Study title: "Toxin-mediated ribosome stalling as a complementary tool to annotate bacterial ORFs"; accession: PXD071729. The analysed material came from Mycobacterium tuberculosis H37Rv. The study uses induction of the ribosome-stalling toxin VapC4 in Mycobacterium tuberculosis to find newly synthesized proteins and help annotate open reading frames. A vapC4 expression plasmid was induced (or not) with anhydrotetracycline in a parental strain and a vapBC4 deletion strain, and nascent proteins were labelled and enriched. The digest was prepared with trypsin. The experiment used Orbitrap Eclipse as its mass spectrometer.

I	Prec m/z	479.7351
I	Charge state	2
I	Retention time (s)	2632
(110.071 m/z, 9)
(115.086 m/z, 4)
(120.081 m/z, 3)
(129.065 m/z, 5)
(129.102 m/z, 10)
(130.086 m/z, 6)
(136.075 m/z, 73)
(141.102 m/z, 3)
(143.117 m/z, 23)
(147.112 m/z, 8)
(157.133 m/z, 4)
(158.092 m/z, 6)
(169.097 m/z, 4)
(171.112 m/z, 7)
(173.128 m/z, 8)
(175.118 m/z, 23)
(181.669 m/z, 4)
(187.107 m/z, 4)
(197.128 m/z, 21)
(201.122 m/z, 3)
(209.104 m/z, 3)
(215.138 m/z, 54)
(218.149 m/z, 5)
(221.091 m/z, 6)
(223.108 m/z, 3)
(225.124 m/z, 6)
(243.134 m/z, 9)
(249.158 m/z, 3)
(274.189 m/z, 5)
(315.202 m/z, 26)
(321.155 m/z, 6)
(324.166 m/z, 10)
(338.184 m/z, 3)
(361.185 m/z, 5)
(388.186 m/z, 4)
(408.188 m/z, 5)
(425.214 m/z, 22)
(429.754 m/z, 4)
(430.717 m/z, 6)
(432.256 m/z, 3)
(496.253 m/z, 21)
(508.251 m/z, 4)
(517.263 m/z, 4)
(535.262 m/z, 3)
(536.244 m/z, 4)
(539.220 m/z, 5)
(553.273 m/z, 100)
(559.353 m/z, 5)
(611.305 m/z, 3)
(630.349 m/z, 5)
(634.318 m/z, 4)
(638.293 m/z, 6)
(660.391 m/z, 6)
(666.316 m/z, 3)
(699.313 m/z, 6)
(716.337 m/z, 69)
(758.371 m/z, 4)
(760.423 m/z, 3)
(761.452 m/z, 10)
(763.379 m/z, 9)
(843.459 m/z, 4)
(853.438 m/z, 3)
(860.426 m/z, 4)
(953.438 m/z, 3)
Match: ELYGASYR (prob. 99%)
Theoretical neutral mass: 957.4556 Da | Explained intensity: 60% | Protein: Probable soluble pyridine nucleotide transhydrogenase (sthA, P9WHH5) | Position in protein: 67-74 | Organism: Mycobacterium tuberculosis | Residues whose order the peaks leave open: E1-L2
Ions assigned:
m/z 129.065: internal GA
m/z 136.075: imm. Y
m/z 158.092: y_1-NH3
m/z 175.118: y_1
m/z 215.138: a_2
m/z 221.091: internal YG
m/z 225.124: b_2-H2O
m/z 243.134: b_2
m/z 321.155: y_2-NH3
m/z 338.184: y_2
m/z 388.186: b_3-H2O
m/z 408.188: y_3-NH3
m/z 425.214: y_3
m/z 496.253: y_4
m/z 535.262: y_5-H2O
m/z 536.244: y_5-NH3
m/z 553.273: y_5
m/z 699.313: y_6-NH3
m/z 716.337: y_6
Apparently also in the isolation window: AVSEAHNVLSDPAK (3+), giving y_1 147.112, b_2 171.112, y_2 218.149, y_3 315.202, y_5 517.263, y_6 630.349, y_8 843.459